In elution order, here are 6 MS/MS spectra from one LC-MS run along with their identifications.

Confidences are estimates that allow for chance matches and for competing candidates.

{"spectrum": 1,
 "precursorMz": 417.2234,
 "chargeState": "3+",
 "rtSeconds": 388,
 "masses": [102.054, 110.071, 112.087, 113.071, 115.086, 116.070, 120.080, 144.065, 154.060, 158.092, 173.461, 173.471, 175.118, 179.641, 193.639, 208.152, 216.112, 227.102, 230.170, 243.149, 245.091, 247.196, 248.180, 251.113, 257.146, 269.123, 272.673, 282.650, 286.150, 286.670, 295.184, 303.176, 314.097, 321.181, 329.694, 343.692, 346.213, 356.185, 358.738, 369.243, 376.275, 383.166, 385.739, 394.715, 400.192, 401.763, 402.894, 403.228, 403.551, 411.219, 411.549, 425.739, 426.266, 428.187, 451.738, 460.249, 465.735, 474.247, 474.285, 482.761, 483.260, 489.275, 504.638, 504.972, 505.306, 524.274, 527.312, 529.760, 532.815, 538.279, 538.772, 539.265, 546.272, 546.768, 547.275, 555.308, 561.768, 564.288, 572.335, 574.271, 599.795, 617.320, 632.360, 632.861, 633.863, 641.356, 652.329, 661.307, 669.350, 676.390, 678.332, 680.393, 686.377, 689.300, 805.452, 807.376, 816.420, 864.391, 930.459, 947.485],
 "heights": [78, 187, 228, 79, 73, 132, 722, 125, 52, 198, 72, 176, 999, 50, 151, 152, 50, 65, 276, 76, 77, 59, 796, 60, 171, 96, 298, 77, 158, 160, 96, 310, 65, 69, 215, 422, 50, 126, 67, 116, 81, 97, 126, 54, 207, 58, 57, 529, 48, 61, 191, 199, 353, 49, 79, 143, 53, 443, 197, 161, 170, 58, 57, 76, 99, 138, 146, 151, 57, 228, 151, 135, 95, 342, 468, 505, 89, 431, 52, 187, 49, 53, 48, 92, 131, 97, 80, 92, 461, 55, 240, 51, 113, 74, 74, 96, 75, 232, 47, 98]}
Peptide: [TMT6plex]-RGENFNQR
Chance of being right: 0.99
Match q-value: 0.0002
Protein's organism: Chaetomium thermophilum
Fragment annotation: 102.054 -> imm. E, 112.087 -> imm. R-NH3, 120.080 -> imm. F, 158.092 -> y1-NH3, 175.118 -> y1, 193.639 -> b1 2+, 230.170 -> intact tag, 282.650 -> y4 2+, 286.150 -> y2-NH3, 286.670 -> b3 2+, 303.176 -> y2, 343.692 -> b4 2+, 400.192 -> y3-NH3, 411.219 -> precursor-H2O 3+, 411.549 -> precursor-NH3 3+, 426.266 -> b2-NH3, 465.735 -> b6-NH3 2+, 474.247 -> b6 2+, 529.760 -> b7-NH3 2+, 538.279 -> b7 2+, 555.308 -> b3-NH3, 564.288 -> y4, 572.335 -> b3, 661.307 -> y5-NH3, 669.350 -> b4-NH3, 678.332 -> y5, 686.377 -> b4, 807.376 -> y6, 816.420 -> b5-NH3, 864.391 -> y7, 930.459 -> b6-NH3, 947.485 -> b6

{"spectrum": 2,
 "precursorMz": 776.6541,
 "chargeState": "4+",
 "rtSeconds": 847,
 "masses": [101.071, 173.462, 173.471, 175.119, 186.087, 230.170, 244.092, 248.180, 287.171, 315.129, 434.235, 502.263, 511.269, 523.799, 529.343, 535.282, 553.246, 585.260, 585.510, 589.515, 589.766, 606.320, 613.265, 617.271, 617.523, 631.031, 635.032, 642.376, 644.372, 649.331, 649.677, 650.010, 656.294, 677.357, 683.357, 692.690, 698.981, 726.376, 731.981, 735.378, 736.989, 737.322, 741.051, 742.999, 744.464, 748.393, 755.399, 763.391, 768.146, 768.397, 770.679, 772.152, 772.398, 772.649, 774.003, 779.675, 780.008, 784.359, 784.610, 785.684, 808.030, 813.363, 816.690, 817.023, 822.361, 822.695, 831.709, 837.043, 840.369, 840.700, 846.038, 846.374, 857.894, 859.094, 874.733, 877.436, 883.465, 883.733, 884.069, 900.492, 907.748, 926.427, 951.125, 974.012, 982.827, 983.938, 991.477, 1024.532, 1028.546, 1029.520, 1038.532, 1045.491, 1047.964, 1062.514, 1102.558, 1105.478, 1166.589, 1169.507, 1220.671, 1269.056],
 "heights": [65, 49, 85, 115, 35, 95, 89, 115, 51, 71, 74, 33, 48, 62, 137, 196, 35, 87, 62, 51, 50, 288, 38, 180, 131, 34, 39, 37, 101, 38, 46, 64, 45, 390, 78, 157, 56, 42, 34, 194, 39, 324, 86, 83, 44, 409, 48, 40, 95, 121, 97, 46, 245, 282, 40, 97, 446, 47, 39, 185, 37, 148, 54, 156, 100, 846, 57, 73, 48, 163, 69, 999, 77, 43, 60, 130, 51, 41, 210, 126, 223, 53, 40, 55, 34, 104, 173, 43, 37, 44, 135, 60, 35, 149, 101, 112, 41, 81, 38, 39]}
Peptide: [TMT6plex]-K[TMT6plex]SEQDALRGETGSEEQQQDGALIR
Chance of being right: 0.90
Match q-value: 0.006
Protein's organism: Chaetomium thermophilum
Fragment annotation: 101.071 -> imm. Q, 175.119 -> y1, 230.170 -> intact tag, 523.799 -> b5 2+, 529.343 -> y5, 644.372 -> y6, 649.677 -> b14 3+, 650.010 -> b14 3+ isotope, 692.690 -> b15 3+, 735.378 -> b16 3+, 755.399 -> y7-NH3, 772.152 -> precursor-H2O 4+, 772.398 -> precursor-NH3 4+, 772.649 -> precursor-NH3 4+ isotope, 859.094 -> b19 3+, 883.465 -> y8-NH3, 900.492 -> y8, 974.012 -> b14 2+, 1028.546 -> y9, 1029.520 -> y19 2+, 1038.532 -> b15 2+, 1102.558 -> b16 2+, 1166.589 -> b17 2+

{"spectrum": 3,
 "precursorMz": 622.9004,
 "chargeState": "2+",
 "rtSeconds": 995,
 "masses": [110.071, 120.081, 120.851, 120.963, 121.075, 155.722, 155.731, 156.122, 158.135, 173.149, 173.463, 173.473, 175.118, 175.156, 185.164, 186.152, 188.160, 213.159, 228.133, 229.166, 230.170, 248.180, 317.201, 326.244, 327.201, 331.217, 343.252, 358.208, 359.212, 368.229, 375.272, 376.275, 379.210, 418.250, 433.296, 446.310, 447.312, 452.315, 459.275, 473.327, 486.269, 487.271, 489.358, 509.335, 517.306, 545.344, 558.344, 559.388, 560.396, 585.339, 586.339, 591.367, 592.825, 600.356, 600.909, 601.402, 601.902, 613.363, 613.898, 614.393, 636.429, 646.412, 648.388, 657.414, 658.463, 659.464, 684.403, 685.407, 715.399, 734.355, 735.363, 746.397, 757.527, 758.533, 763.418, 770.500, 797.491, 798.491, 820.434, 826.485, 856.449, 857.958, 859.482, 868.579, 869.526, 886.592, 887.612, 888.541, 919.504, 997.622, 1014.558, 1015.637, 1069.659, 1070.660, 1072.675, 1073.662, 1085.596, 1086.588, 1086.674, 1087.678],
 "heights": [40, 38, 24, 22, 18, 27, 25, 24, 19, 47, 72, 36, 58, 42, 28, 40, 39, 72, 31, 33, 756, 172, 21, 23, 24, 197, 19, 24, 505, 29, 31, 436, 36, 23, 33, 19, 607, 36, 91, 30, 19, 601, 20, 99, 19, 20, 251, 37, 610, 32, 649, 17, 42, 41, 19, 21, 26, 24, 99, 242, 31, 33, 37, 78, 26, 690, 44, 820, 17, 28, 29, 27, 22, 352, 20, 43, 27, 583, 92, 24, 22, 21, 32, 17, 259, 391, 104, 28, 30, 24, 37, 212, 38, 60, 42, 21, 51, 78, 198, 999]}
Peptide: [TMT6plex]-EQVVIAK[TMT6plex]
Chance of being right: 0.99
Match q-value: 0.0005
Protein's organism: Chaetomium thermophilum
Fragment annotation: 185.164 -> internal VI-CO, 213.159 -> internal VI, 228.133 -> internal QV, 230.170 -> intact tag, 327.201 -> internal QVV, 331.217 -> a1, 359.212 -> b1, 376.275 -> y1, 447.312 -> y2, 459.275 -> a2, 487.271 -> b2, 558.344 -> a3, 560.396 -> y3, 586.339 -> b3, 613.898 -> precursor-H2O 2+, 614.393 -> precursor-NH3 2+, 657.414 -> a4, 659.464 -> y4, 685.407 -> b4, 758.533 -> y5, 770.500 -> a5, 798.491 -> b5, 869.526 -> b6, 886.592 -> y6

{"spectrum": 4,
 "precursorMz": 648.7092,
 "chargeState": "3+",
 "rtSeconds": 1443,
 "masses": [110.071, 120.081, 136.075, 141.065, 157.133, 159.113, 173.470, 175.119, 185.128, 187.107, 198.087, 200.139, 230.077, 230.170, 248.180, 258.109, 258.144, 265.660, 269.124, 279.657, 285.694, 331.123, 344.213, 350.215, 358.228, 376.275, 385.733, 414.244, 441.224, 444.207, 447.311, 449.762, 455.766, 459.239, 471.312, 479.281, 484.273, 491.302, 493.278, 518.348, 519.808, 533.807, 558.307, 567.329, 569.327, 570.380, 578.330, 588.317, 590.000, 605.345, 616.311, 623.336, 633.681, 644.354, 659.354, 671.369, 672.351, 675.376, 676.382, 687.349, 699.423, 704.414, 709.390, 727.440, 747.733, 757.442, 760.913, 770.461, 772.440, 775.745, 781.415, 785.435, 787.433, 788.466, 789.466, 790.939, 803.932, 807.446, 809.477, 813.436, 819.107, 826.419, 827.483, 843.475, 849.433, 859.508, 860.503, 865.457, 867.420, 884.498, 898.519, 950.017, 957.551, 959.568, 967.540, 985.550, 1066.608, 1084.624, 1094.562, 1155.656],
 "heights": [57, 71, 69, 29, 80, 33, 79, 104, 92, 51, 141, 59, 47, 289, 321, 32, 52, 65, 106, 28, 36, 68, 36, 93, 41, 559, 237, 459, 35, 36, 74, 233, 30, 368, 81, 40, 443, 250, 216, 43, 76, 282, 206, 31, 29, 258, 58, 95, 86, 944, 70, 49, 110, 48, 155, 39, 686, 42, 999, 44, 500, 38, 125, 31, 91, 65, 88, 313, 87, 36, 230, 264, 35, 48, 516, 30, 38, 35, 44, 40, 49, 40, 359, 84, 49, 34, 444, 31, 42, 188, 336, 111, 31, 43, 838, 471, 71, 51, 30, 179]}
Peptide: [TMT6plex]-QLVEAGASVALANDK[TMT6plex]
Chance of being right: 0.99
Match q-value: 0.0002
Protein's organism: Chaetomium thermophilum
Fragment annotation: 157.133 -> internal AL-CO, 159.113 -> internal SV-CO, 185.128 -> internal AL, 187.107 -> internal SV, 230.077 -> internal ND, 230.170 -> intact tag, 258.109 -> internal EAG, 258.144 -> internal ASV, 358.228 -> b1, 376.275 -> y1, 471.312 -> b2, 491.302 -> y2, 570.380 -> b3, 588.317 -> y3-NH3, 605.345 -> y3, 659.354 -> y4-NH3, 676.382 -> y4, 699.423 -> b4, 770.461 -> b5, 772.440 -> y5-NH3, 785.435 -> y14-NH3 2+, 789.466 -> y5, 809.477 -> b6-H2O, 827.483 -> b6, 843.475 -> y6-NH3, 860.503 -> y6, 898.519 -> b7, 957.551 -> a8, 959.568 -> y7, 967.540 -> b8-H2O, 985.550 -> b8, 1066.608 -> b9-H2O, 1084.624 -> b9, 1155.656 -> b10

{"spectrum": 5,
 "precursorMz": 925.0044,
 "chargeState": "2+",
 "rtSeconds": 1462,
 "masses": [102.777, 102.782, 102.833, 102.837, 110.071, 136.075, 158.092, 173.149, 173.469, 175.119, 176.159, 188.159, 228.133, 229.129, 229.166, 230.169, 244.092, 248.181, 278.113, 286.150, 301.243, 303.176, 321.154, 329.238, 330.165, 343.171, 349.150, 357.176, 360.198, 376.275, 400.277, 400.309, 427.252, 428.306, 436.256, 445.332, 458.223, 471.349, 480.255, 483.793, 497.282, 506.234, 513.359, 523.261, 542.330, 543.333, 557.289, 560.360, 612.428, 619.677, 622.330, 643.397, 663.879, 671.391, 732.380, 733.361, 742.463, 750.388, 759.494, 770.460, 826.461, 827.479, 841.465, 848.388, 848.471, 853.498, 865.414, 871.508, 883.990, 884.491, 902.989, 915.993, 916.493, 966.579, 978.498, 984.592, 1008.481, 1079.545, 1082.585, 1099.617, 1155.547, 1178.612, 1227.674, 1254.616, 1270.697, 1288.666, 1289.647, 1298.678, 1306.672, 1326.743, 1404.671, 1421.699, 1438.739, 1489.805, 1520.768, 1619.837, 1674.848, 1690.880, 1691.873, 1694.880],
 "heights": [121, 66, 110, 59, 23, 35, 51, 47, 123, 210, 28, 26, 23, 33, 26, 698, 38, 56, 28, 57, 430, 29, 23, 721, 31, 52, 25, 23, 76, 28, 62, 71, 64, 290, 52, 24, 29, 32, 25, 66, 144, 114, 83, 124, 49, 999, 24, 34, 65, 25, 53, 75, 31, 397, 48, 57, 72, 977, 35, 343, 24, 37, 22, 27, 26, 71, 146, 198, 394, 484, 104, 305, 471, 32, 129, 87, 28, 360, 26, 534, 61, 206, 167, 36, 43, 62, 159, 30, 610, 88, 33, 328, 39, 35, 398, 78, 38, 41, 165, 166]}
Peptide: [TMT6plex]-VVDQVTLDQVYGGAR
Chance of being right: 0.99
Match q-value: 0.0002
Protein's organism: Chaetomium thermophilum
Fragment annotation: 136.075 -> imm. Y, 158.092 -> y1-NH3, 175.119 -> y1, 228.133 -> internal QV, 229.129 -> y2-NH3, 230.169 -> intact tag, 244.092 -> internal DQ, 278.113 -> internal YGG, 286.150 -> y3-NH3, 301.243 -> a1, 303.176 -> y3, 329.238 -> b1, 330.165 -> internal TLD, 343.171 -> y4-NH3, 349.150 -> internal YGGA, 357.176 -> internal LDQ, 360.198 -> y4, 400.309 -> a2, 428.306 -> b2, 458.223 -> internal TLDQ, 506.234 -> y5-NH3, 523.261 -> y5, 543.333 -> b3, 622.330 -> y6, 643.397 -> a4, 671.391 -> b4, 733.361 -> y7-NH3, 742.463 -> a5, 750.388 -> y7, 770.460 -> b5, 848.388 -> y8-NH3, 853.498 -> b6-H2O, 865.414 -> y8, 871.508 -> b6, 915.993 -> precursor-H2O 2+, 916.493 -> precursor-NH3 2+, 966.579 -> b7-H2O, 978.498 -> y9, 984.592 -> b7, 1079.545 -> y10, 1082.585 -> b8-NH3, 1099.617 -> b8, 1178.612 -> y11, 1227.674 -> b9, 1288.666 -> y12-H2O, 1289.647 -> y12-NH3, 1306.672 -> y12, 1326.743 -> b10, 1404.671 -> y13-NH3, 1421.699 -> y13, 1489.805 -> b11, 1520.768 -> y14

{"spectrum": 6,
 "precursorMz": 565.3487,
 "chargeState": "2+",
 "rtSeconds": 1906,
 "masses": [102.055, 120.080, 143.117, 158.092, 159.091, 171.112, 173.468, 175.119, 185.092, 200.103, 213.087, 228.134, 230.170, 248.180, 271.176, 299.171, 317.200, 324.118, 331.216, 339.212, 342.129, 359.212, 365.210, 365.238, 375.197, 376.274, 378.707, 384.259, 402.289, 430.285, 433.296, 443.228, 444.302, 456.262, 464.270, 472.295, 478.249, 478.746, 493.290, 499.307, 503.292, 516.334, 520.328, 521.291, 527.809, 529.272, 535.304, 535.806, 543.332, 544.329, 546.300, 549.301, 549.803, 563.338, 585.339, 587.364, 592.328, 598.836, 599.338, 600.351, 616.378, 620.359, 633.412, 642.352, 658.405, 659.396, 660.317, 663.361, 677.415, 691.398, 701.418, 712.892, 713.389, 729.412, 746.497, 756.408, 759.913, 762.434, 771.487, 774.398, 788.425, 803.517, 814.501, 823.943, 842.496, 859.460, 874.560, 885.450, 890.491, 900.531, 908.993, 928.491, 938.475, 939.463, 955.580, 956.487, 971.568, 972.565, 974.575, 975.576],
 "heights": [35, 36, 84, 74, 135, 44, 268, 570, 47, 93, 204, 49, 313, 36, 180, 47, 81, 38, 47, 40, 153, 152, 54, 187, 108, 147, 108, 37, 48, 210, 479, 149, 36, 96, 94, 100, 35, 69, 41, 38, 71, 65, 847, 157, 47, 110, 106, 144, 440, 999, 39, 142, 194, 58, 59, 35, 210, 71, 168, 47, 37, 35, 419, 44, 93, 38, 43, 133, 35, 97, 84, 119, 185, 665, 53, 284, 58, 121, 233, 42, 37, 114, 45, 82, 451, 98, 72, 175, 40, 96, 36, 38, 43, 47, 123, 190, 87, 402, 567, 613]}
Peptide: [TMT6plex]-ELAWILR
Chance of being right: 0.99
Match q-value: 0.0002
Protein's organism: Chaetomium thermophilum
Fragment annotation: 102.055 -> imm. E, 158.092 -> y1-NH3, 159.091 -> imm. W, 175.119 -> y1, 230.170 -> intact tag, 271.176 -> y2-NH3, 331.216 -> a1, 359.212 -> b1, 384.259 -> y3-NH3, 444.302 -> a2, 472.295 -> b2, 543.332 -> b3, 587.364 -> y4, 658.405 -> y5, 701.418 -> a4, 729.412 -> b4, 771.487 -> y6, 814.501 -> a5, 842.496 -> b5, 955.580 -> b6

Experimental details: Taxon: Thermochaetoides thermophila. Sample conditions: strain: CGMCC 3.17990; material: mycelium; medium: CCM medium; time: 3 days growth; temperature: 30, 50 and 55 °C mixed in one TMT set; fraction: 3. Digestion protease: trypsin. Data were collected with HCD fragmentation on Q Exactive Plus.